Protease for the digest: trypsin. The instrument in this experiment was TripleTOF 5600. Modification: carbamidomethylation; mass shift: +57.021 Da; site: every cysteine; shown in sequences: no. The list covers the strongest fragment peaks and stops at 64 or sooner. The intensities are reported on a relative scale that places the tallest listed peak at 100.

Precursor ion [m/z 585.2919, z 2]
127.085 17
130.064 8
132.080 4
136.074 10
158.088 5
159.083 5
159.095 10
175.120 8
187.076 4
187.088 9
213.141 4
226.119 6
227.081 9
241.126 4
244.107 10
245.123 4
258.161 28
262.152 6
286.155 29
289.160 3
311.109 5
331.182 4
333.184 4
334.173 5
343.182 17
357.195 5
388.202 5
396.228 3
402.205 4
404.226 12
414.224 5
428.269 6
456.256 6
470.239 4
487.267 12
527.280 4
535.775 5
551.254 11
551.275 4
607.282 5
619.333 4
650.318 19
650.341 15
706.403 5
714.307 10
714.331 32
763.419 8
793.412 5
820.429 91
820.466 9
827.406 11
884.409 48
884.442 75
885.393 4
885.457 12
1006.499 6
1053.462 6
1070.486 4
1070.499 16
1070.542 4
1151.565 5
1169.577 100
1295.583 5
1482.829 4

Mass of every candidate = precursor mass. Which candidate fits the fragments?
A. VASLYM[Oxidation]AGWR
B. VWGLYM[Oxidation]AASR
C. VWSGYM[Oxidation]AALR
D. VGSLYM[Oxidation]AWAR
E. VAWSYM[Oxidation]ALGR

Answer: B (VWGLYM[Oxidation]AASR).

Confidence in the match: 99%
Peak labels: imm(Y) (136.074); y1 (175.120); y2-NH3 (245.123); a2 (258.161); y2 (262.152); b2 (286.155); y3 (333.184); b3 (343.182); internal-WGL (357.195); y4 (404.226); a4 (428.269); b4 (456.256); y5-CH4SO (487.267); y5 (551.254); b5 (619.333); y6 (714.331); y8-CH4SO (820.429); y7 (827.406); y8 (884.442); y9-NH3 (1053.462); y9 (1070.499); prec (1169.577)